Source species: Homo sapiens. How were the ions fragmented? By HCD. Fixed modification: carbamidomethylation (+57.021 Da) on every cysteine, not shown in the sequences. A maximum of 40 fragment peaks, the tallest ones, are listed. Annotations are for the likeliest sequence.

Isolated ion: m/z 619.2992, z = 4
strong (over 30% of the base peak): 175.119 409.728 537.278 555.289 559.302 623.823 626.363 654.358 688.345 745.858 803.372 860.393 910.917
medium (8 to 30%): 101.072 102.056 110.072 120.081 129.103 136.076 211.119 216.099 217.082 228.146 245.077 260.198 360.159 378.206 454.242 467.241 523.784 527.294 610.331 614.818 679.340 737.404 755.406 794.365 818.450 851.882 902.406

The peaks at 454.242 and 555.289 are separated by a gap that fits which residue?
The residue mass of threonine (T) is 101.048, which matches the gap of 101.047.

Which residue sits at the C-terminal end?
That is arginine (R).

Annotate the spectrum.
- imm E, 102.056
- y1, 175.119
- b2-NH3, 211.119
- internal TN, 216.099
- internal DE-CO, 217.082
- b2, 228.146
- internal DE, 245.077
- b7++, 378.206
- y6++, 409.728
- b4, 454.242
- y7++, 467.241
- y8++, 523.784
- a5, 527.294
- b5-H2O, 537.278
- b5, 555.289
- y9++, 559.302
- y10-H2O++, 614.818
- y10++, 623.823
- a6, 626.363
- b6, 654.358
- y11-H2O++, 679.340
- y11++, 688.345
- y12++, 745.858
- b7, 755.406
- y13-H2O++, 794.365
- y13++, 803.372
- y6, 818.450
- y14-NH3++, 851.882
- y14++, 860.393
- y15-NH3++, 902.406
- y15++, 910.917

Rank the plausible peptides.
ARPETVTNDDEEALDEETKRR
Certainty: 0.99

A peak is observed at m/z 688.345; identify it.
Ion: y11++. m/z: 688.345. Corresponds to the last 11 residues (EEALDEETKRR), charge 2+.

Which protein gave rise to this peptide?
RNA-binding protein 25 (RBM25, P49756), residues 183 to 203.

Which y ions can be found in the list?
y1, y6, y7, y8, y9, y10, y11, y12, y13, y14 and y15.

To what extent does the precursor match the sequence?
Using the theoretical m/z of 619.2993, one obtains an error of -0.2 ppm.